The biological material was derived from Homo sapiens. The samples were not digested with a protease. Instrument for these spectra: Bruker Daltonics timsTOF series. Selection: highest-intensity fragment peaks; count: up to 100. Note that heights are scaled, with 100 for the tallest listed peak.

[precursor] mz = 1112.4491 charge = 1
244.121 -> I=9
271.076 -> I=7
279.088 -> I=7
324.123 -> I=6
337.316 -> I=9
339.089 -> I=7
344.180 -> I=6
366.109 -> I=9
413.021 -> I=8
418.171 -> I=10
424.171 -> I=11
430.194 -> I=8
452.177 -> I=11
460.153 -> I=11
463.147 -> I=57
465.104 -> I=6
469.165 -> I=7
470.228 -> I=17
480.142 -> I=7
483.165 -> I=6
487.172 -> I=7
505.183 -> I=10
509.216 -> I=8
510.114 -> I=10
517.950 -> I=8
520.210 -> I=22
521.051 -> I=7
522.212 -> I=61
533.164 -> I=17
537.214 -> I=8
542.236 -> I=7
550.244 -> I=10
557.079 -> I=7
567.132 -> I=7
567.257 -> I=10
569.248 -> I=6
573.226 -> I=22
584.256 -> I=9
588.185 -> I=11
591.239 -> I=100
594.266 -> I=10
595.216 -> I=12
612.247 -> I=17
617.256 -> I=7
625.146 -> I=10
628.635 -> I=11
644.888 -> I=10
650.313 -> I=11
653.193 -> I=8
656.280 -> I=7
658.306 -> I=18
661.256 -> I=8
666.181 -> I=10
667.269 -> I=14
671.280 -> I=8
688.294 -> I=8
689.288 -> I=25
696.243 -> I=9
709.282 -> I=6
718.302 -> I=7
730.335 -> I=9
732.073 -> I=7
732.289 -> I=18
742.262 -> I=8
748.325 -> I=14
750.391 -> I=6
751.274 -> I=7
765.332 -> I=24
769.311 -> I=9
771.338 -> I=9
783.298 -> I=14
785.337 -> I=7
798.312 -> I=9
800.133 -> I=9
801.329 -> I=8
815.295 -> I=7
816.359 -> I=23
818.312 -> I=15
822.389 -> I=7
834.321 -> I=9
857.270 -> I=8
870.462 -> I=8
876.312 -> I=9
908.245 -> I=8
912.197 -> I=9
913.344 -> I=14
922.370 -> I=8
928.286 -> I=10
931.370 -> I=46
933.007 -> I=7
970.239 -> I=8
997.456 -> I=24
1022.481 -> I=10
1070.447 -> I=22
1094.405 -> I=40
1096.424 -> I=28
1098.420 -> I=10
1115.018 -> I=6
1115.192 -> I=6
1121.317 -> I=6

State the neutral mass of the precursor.
1111.442 Da, the result of (m/z minus 1.00728) times 1.

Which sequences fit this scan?
MSEDKPQDY 99%

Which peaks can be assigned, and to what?
463.147 b4 | 470.228 internal-EDKP | 505.183 y4-NH3 | 522.212 y4 | 573.226 b5-H2O | 591.239 b5 | 650.313 y5 | 671.280 b6-NH3 | 688.294 b6 | 748.325 y6-NH3 | 765.332 y6 | 816.359 b7 | 913.344 b8-H2O | 931.370 b8 | 1094.405 prec-H2O

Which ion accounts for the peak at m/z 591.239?
Ion b5 is the peak at m/z 591.239: the first 5 residues (MSEDK), charge 1+.

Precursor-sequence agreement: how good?
The calculated m/z is 1112.4565, so the error is -6.6 ppm.

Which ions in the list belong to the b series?
b4, b5, b6, b7 and b8.

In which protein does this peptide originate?
Catenin beta-1 (CTNNB1, P35222), residues 662 to 670.